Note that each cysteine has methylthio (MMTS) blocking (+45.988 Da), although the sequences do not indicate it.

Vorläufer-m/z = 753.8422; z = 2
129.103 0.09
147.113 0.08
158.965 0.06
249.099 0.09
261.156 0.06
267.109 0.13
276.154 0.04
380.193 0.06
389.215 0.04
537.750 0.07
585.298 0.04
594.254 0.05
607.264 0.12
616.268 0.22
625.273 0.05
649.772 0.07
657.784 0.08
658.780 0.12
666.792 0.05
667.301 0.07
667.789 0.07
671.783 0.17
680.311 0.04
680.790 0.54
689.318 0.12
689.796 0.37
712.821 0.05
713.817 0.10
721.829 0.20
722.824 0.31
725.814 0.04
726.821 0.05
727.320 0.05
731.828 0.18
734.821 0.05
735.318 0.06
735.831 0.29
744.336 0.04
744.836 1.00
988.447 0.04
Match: EHLTEQINVEEK with a calcium ion in place of two protons (+37.947 Da) (unlocalised) [0.30]
Neutral mass: 1505.670 Da
Matched peaks: 129.103 -> y1-H2O, 147.113 -> y1, 249.099 -> b2-H2O, 267.109 -> b2, 276.154 -> y2, 380.193 -> b3, 607.264 -> b10-H2O(2+), 616.268 -> b10(2+), 671.783 -> b11-H2O(2+), 680.311 -> y11-H2O(2+), 680.790 -> b11(2+), 689.318 -> y11(2+), 744.836 -> prec-H2O(2+)

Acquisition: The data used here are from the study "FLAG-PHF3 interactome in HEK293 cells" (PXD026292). The sample was obtained from Homo sapiens. Recorded for this sample: strain: HEK293T; material: cells (anti-FLAG immunoprecipitate); time: 48 h after transfection. Digestion enzyme: trypsin. Peptides were fragmented with HCD and the spectra were recorded on Q Exactive.